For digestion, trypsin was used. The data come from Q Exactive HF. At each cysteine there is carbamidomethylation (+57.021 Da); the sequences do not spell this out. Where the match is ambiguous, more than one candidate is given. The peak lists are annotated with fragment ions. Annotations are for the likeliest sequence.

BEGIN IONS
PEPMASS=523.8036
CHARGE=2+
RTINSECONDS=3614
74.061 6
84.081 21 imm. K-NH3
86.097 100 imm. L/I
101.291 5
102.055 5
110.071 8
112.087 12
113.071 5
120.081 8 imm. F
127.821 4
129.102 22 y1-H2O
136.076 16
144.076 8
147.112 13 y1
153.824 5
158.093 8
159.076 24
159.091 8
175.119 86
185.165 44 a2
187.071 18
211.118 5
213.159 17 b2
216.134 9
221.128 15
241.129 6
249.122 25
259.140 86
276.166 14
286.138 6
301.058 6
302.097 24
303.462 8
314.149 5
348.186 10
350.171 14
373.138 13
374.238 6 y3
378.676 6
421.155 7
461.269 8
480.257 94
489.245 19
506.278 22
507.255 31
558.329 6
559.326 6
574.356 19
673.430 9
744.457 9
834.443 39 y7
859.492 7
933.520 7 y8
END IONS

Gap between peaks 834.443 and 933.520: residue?
The difference is 99.077, which corresponds to valine (V), residue mass 99.068.

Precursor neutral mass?
(m/z − 1.00728) × 2 = 1045.593 Da.

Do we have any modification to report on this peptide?
No modifications to list.

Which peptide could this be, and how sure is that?
IVGQQFNIK (confidence 95%)
Likely co-fragmented peptide: DADAVILNSK/2 at m/z 523.28, with b2 187.071, b3 302.097, y3 348.186, y4 461.269, y5 574.356, y7 744.457, y8 859.492